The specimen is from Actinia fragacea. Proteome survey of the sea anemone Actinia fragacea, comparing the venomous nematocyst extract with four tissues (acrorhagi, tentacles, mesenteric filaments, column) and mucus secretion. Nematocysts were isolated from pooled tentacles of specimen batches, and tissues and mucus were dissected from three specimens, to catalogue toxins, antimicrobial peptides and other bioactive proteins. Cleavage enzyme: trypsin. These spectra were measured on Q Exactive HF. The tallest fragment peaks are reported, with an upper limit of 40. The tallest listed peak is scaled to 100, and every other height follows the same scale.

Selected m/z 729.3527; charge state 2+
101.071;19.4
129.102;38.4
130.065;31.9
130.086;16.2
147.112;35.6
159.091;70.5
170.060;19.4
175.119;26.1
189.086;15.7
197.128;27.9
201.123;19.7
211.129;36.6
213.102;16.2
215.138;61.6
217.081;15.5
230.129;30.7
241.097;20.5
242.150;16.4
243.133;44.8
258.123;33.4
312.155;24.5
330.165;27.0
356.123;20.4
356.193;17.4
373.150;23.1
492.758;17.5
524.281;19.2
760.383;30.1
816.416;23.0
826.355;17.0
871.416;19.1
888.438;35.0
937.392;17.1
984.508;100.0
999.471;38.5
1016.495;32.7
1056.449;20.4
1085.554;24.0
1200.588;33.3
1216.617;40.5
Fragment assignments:
ion	m/z
y1 +K	147.112
y7	816.416
y9 +PA	984.508
y9++	492.758
y10 +T	1085.554
y11 +D	1200.588
b2 +WA	258.123
b3 +D	373.150
y1-H2O	129.102
y1-NH3	130.086
a2	230.129
immonium Q	101.071
immonium W	159.091
Top hit: WADTPAGNQELQK [fairly confident, 90%]
Modified residues: none
Matched intensity: 40%
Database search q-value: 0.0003
Source protein: Signal transducing adapter molecule 1-like (LOC116298874, A0A6P8ICA8)
Precursor neutral mass: 1456.691 Da
Order not fixed by the main ion series: W1-A2, P5-A6, G7-Q12